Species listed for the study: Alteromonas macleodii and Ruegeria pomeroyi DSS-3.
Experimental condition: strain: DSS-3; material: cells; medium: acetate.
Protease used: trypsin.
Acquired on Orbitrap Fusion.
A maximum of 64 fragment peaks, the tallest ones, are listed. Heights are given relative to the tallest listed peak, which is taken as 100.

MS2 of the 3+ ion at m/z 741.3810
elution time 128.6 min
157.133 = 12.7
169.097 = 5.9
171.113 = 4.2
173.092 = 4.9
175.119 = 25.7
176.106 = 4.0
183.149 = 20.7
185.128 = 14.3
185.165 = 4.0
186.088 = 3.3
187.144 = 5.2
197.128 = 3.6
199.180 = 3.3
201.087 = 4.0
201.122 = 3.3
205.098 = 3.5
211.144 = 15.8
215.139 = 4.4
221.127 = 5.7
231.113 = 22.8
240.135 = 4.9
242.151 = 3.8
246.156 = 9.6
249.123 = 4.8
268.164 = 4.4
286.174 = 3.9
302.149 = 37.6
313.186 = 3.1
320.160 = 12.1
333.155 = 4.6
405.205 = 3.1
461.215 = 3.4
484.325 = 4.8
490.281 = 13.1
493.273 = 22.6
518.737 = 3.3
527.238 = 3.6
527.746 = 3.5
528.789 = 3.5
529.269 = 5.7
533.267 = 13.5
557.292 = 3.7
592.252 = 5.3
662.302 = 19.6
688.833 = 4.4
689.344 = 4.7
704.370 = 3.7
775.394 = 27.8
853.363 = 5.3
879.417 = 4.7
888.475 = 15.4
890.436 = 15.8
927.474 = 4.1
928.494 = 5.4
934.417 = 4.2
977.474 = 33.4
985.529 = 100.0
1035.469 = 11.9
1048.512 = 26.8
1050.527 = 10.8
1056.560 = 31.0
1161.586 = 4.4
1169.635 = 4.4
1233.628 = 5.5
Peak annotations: 175.119 [y1] | 405.205 [y3] | 533.267 [y4] | 662.302 [y5] | 775.394 [y6] | 888.475 [y7] | 985.529 [y8] | 493.273 [y8 2+] | 1056.560 [y9] | 528.789 [y9 2+] | 1169.635 [y10] | 205.098 [b2] | 333.155 [b3] | 461.215 [b4] | 592.252 [b5] | 853.363 [b8] | 934.417 [b9-H2O] | 1035.469 [b10-H2O] | 157.133 [internal IA-CO] | 169.097 [internal AP] | 183.149 [internal PL-CO] | 185.128 [internal IA] | 186.088 [internal GQ] | 187.144 [internal TI-CO] | 197.128 [internal TI-H2O] | 201.122 [internal VT] | 211.144 [internal PL] | 215.139 [internal TI] | 268.164 [internal TIA-H2O] | 286.174 [internal TIA]
Putative peptide: FGQQMGFGVTIAPLLEQTER, 0.99
PTMs: none; Formula: C99H156N26O30S; Monoisotopic mass: 2221.1201 Da; Precursor error: +0.5 ppm; Matched intensity: 58%; Cleavages seen: 14 of 19; Protein: Riboflavin biosynthesis protein (ribF, Q5LNP9); Residues: 140-159; Measured neutral mass: 2221.121 Da; Order taken from the database: F1-G2, G6-G8, V9-T10, T18-E19